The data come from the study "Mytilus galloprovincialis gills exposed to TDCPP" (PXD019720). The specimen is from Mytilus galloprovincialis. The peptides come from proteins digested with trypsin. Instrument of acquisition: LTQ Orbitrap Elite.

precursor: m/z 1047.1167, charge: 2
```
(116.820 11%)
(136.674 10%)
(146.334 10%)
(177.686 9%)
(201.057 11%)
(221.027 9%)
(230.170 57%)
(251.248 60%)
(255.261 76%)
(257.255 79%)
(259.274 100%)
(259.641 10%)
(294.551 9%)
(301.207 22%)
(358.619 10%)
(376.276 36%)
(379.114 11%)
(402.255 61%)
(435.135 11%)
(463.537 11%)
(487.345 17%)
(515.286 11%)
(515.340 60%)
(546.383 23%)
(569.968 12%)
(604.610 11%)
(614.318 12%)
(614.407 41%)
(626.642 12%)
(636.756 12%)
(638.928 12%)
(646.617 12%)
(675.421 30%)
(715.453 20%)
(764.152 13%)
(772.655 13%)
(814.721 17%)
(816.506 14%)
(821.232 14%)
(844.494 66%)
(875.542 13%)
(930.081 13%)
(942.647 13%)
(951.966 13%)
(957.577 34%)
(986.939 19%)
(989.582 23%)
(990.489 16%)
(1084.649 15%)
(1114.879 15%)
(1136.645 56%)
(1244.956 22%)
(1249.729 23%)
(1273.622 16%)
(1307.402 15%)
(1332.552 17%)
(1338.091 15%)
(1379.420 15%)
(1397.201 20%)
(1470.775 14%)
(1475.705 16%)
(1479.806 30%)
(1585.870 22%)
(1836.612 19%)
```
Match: (+229.16)-ATLVTELFNSIEGIK(+229.16)
Assignment confidence: 99%
Alternatives: nothing close
Modifications: a TMT 6/10/11-plex tag on the N-terminus and a TMT 6/10/11-plex tag on K15; Calculated mass: 2092.2186 Da; Error: +0.1 ppm; Explained intensity: 42%; Backbone bonds with an ion: 12 of 14; From protein: alanine transaminase (MGAL_10B047857, A0A8B6EIW3); Taxon: Mytilus galloprovincialis; Order not shown by the fragments: S10-I11, G13-I14
Assignments: {"cleaved tag": 230.17, "b(1)": 301.21, "y(1)": 376.28, "b(2)": 402.26, "a(3)": 487.35, "b(3)": 515.34, "y(3)": 546.38, "b(4)": 614.41, "y(4)": 675.42, "b(5)": 715.45, "a(6)": 816.51, "b(6)": 844.49, "y(6)": 875.54, "b(7)": 957.58, "y(7)": 989.58, "y(8)": 1136.65, "y(9)": 1249.73, "y(11)": 1479.81}